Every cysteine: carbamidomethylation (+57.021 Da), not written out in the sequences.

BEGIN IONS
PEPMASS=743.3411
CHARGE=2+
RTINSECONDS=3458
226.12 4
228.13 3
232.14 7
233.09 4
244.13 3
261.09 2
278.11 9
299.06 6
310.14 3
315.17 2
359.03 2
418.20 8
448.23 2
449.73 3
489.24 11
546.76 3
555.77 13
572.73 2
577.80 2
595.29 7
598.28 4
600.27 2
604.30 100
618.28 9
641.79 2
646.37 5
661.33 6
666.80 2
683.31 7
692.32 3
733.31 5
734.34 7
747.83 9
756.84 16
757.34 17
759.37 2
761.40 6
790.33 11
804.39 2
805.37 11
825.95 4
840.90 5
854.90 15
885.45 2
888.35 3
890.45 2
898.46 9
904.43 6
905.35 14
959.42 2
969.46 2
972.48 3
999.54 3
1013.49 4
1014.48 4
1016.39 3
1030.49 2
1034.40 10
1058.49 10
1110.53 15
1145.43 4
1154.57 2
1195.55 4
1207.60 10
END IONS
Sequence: YNPPDHDVVAMAR via the M+1 peak (80%) or YN(deam)PPDHDVVAMAR (5%)
A deamidated peptide is hard to tell from a heavier isotope of the unmodified one.
Source protein: Bromodomain-containing protein 2 (BRD2, P25440) | Measured neutral mass: 1484.668 Da (M+1 peak)
Annotation for the first candidate: 448.23: y4, 646.37: y6, 761.40: y7, 898.46: y8, 449.73: y8^2, 1013.49: y9, 1110.53: y10, 555.77: y10^2, 1207.60: y11, 604.30: y11^2, 661.33: y12^2, 278.11: b2, 546.76: y10-H2O^2, 595.29: y11-H2O^2, 261.09: b2-NH3, 734.34: prec-NH3^2, 310.14: int PPD

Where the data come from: organism=Homo sapiens. Recorded for this sample: run type: fraction series; material: cell lysate tryptic digest; method: 2D SCX-RP UHPLC-MS/MS, long gradients; fraction: SCX 50 mM salt step. Protease used: trypsin. MS2 fragmentation method: HCD.